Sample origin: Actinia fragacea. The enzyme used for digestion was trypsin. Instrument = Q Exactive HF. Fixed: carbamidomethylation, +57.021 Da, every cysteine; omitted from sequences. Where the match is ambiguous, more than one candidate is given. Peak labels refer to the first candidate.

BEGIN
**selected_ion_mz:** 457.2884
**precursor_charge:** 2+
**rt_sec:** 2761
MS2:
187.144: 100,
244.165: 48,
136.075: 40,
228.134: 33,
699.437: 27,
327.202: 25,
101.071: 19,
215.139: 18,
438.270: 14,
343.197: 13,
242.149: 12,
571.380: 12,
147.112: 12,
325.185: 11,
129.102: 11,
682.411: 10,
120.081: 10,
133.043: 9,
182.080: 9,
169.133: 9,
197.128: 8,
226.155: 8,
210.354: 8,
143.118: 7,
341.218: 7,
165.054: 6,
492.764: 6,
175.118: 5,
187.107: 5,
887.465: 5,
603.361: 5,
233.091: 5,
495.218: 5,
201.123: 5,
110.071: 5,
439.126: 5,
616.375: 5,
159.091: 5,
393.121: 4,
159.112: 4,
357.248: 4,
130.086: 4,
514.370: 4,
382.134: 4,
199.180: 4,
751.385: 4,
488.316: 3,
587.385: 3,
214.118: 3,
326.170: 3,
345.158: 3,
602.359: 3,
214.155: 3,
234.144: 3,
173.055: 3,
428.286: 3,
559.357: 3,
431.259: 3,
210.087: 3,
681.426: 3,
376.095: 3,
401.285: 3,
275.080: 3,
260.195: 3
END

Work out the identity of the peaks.
147.112 y1 +K; 244.165 y2 +P; 357.248 y3 +I; 571.380 y5 +LT; 699.437 y6 +Q; 215.139 b2 +TL; 343.197 b3 +Q; 129.102 y1-H2O; 130.086 y1-NH3; 226.155 y2-H2O; 681.426 y6-H2O; 682.411 y6-NH3; 341.218 y6-H2O++; 197.128 b2-H2O; 325.185 b3-H2O; 326.170 b3-NH3; 438.270 b4-H2O; 187.144 a2; 214.155 internal-LQ-CO; 242.149 internal-LQ; 101.071 imm Q

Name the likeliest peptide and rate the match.
TLQLTIPK
Confidence: 0.99
Alternatives: n/a